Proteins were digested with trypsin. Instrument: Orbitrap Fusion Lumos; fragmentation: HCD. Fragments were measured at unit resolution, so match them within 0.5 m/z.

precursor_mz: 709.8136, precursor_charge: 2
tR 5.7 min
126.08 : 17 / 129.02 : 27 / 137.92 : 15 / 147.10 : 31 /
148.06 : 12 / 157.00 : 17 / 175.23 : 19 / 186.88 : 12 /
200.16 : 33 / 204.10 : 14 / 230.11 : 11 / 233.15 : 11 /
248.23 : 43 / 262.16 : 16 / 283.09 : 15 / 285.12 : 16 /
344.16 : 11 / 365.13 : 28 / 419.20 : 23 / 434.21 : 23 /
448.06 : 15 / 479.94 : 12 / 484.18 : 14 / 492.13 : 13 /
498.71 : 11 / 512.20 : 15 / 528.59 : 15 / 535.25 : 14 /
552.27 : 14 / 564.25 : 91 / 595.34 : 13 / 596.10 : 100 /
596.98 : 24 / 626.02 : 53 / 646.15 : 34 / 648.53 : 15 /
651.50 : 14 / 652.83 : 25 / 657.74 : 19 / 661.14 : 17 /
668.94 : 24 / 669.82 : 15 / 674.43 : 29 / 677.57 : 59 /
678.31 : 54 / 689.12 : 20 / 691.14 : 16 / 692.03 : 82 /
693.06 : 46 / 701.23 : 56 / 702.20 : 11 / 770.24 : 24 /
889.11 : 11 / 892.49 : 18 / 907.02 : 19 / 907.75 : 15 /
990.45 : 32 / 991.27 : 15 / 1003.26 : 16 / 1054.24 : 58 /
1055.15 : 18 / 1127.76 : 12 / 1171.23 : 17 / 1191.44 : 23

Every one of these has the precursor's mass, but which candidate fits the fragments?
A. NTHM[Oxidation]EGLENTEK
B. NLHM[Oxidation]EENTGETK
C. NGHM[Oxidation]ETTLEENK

NLHM[Oxidation]EENTGETK (B). The b and y ions that match come to 2 for A, 13 for B and 2 for C.

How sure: 99%
Assigned peaks:
| m/z | ion |
|---|---|
| 129.02 | y1-H2O |
| 147.10 | y1 |
| 200.16 | a2 |
| 230.11 | y2-H2O |
| 248.23 | y2 |
| 365.13 | b3 |
| 434.21 | y4 |
| 484.18 | a4 |
| 512.20 | b4 |
| 535.25 | y5 |
| 596.10 | y10^2 |
| 652.83 | y11^2 |
| 701.23 | precursor-H2O^2 |
| 770.24 | b6 |
| 1054.24 | y9 |
| 1055.15 | y9 isotope |
| 1191.44 | y10 |